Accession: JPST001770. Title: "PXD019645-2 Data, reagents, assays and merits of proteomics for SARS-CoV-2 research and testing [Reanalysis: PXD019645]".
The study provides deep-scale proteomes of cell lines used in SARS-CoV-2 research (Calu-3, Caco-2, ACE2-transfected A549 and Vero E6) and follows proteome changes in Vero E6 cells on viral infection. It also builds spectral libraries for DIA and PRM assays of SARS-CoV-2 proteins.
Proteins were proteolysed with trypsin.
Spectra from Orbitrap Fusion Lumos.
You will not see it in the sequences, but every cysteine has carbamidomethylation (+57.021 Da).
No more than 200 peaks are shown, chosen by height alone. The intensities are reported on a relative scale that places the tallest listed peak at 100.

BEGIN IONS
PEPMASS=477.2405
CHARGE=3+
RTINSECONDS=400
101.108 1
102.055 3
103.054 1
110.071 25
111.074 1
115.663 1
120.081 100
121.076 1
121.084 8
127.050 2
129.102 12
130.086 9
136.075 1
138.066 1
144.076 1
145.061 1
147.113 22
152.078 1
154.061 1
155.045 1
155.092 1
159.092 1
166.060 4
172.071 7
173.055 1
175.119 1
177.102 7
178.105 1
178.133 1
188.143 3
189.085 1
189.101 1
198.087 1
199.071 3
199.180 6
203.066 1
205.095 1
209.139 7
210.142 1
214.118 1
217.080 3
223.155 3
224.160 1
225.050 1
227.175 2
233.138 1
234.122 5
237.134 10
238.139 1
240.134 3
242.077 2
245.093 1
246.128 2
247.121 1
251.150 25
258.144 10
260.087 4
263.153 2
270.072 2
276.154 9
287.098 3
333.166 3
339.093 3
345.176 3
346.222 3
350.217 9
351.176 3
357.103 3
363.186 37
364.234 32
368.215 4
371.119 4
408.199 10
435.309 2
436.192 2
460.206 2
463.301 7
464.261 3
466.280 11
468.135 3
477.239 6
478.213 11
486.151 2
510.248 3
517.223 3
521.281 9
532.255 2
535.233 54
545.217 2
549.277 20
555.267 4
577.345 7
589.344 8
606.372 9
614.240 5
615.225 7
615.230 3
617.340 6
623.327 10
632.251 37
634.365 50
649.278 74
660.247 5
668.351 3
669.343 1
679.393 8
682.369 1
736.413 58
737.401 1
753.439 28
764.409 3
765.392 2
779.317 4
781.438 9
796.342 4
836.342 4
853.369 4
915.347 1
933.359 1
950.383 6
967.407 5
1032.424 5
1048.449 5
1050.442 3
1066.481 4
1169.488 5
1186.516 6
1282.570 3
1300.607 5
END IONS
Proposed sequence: ILHVNGFNGDSEK
Reliability: 0.99
Modified residues: none | Chemical formula: C62H96N18O21 | Calculated mass: 1428.6997 Da | Precursor mass error: -0.0 ppm | Share of listed intensity explained: 73% | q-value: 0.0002 | Measured neutral mass: 1428.700 Da | Stretches of unproven order: G9-D10
Ions assigned: Imm-K at 101.108, Imm-E at 102.055, Imm-H at 110.071, Imm-H M+1 at 111.074, Imm-F at 120.081, Imm-F M+1 at 121.084, y1-H2O+ at 129.102, y1-NH3+ at 130.086, internal NG-CO at 144.076, internal GD-CO at 145.061, y1+ at 147.113, internal NG at 172.071, internal GD at 173.055, internal GF-CO at 177.102, internal GF-CO M+1 at 178.105, internal SE-CO at 189.085, internal SE-H2O at 199.071, a2+ at 199.180, internal DS at 203.066, internal GF at 205.095, internal HV-CO at 209.139, internal HV-CO M+1 at 210.142, internal VN at 214.118, internal SE at 217.080, internal LH-CO at 223.155, internal LH-CO M+1 at 224.160, b2+ at 227.175, internal HV at 237.134, internal HV M+1 at 238.139, internal GDS-H2O at 242.077, internal LH at 251.150, y2-H2O+ at 258.144, internal GDS at 260.087, y2+ at 276.154, internal NGD at 287.098, y3-H2O+ at 345.176, b3-H2O+ at 346.222, internal LHV at 350.217, internal HVN at 351.176, y3+ at 363.186, b3+ at 364.234, internal HVNG at 408.199, a4+ at 435.309, y4-H2O+ at 460.206, b4+ at 463.301, internal LHVN at 464.261, prec+++ at 477.239, y5-H2O+ at 517.223, y5+ at 535.233, b5+ at 577.345, a6+ at 606.372, b6-NH3+ at 617.340, y6-NH3+ at 632.251, b6+ at 634.365, y6+ at 649.278, a7+ at 753.439, b7-NH3+ at 764.409, y7-NH3+ at 779.317, b7+ at 781.438, y7+ at 796.342, y8-NH3+ at 836.342, y8+ at 853.369, y9-NH3+ at 950.383, y9+ at 967.407, y10+ at 1066.481, y11-NH3+ at 1186.516